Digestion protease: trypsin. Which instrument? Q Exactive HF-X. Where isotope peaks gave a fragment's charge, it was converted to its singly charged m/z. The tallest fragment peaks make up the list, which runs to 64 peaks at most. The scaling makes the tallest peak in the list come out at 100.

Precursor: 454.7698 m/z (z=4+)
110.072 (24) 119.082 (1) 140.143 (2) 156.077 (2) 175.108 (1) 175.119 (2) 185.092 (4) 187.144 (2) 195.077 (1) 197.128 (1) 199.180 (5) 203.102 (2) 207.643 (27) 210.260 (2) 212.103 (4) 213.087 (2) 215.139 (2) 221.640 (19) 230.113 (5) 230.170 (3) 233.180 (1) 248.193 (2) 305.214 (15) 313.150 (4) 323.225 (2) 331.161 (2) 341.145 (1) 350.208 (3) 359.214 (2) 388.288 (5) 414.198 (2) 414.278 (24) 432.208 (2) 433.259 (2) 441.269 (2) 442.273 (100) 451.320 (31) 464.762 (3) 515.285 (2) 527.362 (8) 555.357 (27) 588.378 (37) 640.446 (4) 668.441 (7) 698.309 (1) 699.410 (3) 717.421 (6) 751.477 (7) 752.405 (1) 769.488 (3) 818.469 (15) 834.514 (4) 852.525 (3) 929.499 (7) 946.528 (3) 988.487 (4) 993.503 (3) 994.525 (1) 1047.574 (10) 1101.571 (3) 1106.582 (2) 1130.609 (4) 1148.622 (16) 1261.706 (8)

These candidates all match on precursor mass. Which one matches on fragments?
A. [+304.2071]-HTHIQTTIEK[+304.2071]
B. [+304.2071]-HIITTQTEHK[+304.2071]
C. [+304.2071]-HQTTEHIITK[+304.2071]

[+304.2071]-HIITTQTEHK[+304.2071], candidate B.

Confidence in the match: 99%
Explained peaks: immonium H (110.072); int TT-CO (175.108); int TT-H2O (185.092); int IT-CO (187.144); int IT-H2O (197.128); int TT (203.102); int TQ-H2O (212.103); int IT (215.139); b1++ (221.640); int TQ (230.113); tag ion (305.214); int TTQ-H2O (313.150); int TTQ (331.161); y3-H2O++ (350.208); y3++ (359.214); a1 (414.278); int TTQT (432.208); b1 (442.273); y1 (451.320); y5-H2O++ (464.762); y6-H2O++ (515.285); a2 (527.362); b2 (555.357); y2 (588.378); a3 (640.446); b3 (668.441); y3-H2O (699.410); y3 (717.421); b4-H2O (751.477); b4 (769.488); y4 (818.469); b5-H2O (852.525); y5-NH3 (929.499); y5 (946.528); y6 (1047.574); y7-H2O (1130.609); y7 (1148.622); y8 (1261.706)